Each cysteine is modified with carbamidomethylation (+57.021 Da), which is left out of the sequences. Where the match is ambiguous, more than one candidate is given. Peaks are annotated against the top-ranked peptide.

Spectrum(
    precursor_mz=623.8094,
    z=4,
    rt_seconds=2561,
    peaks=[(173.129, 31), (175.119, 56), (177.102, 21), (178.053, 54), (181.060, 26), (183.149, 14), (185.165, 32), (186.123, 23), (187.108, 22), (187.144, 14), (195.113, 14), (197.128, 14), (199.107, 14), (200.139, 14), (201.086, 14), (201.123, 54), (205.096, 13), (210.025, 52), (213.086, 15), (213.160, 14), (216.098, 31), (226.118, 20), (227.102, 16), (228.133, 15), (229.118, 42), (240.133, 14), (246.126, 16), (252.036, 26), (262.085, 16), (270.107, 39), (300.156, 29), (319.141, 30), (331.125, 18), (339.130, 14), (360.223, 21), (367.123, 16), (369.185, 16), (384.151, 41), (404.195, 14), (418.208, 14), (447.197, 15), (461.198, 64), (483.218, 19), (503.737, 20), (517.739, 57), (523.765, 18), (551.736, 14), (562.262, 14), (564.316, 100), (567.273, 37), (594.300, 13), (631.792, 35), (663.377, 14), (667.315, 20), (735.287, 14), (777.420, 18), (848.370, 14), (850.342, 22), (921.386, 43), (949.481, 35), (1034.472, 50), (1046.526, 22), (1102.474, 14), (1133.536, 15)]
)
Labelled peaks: 564.316 is y5+ | 461.198 is b8++ | 517.739 is b9++ | 1034.472 is b9+ | 921.386 is b8+ | 384.151 is internal-PGDN | 270.107 is internal-PGD | 567.273 is b10++ | 949.481 is y9+ | 631.792 is b11++ | 319.141 is internal-GFN | 300.156 is internal-VEA | 1046.526 is y10+ | 187.108 is b2+ | 850.342 is b7+ | 360.223 is y3+ | 667.315 is b12++ | 483.218 is internal-PGDNV | 523.765 is y10++ | 777.420 is y7+ | 1133.536 is b10+ | 663.377 is y6+ | 418.208 is internal-NVGF
Candidate: SVEMHHEALVEALPGDNVGFNVK 0.99
Modifications: none
Chemical formula: C109H170N30O35S
Calculated mass: 2491.2166 Da
Error: -3.2 ppm
Intensity explained: 46%
Backbone bonds with an ion: 13 of 22
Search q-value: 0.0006
Protein match: Elongation factor 1-alpha, oocyte form (P17508)
Taxon: Xenopus laevis
Observed mass: 2491.208 Da

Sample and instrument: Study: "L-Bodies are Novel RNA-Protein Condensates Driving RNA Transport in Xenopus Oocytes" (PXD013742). organism=Xenopus laevis. Sample conditions: material: oocyte lysate, cross-linked, size-exclusion void-volume fractions; time: stage II oocyte. The peptides come from proteins digested with trypsin. What were the spectra measured on? Q Exactive.